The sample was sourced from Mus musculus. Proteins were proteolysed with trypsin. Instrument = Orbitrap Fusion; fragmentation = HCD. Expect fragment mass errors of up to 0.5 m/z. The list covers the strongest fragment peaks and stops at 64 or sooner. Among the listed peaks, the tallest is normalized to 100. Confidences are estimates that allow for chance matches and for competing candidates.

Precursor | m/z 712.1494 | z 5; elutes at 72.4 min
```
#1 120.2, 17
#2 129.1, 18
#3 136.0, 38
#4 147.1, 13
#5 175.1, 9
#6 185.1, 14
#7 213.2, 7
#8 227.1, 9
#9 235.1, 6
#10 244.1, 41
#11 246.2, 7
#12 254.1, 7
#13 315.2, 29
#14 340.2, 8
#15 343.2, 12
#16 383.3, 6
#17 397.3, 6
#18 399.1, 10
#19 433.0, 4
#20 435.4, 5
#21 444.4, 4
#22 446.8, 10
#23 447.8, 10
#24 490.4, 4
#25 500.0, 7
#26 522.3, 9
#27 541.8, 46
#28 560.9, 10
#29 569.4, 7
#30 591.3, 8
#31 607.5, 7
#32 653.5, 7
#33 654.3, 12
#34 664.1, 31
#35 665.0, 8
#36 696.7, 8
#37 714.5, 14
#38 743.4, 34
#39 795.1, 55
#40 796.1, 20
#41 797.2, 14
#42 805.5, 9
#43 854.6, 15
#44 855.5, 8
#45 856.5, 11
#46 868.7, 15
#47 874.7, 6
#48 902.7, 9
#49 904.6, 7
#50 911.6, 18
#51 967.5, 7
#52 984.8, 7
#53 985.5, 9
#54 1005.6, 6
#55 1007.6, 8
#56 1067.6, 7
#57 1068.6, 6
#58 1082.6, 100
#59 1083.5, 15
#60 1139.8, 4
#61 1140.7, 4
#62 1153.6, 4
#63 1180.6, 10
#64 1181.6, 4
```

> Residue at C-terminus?
K (lysine).

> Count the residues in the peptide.
The peptide has 31 residues.

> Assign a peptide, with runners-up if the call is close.
LVKEGEHVIDQGDDGDNFYVIDRGTFDIYVK [99%]

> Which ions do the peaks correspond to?
795.1 → y13(2+)
136.0 → imm(Y)
664.1 → y11(2+)
911.6 → b17(2+)
129.1 → y1-18
120.2 → imm(F)
868.7 → y14(2+)
854.6 → b16(2+)
185.1 → a2
147.1 → y1
560.9 → b10(2+)
446.8 → b8(2+)
902.7 → b17-18(2+)
522.3 → y4
246.2 → y2
653.5 → b12(2+)
213.2 → b2
607.5 → y10(2+)
1005.6 → b9
397.3 → b7(2+)

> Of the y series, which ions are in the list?
y1, y2, y4, y10, y11, y13 and y14.

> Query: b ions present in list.
b2, b7, b8, b9, b10, b12, b16 and b17.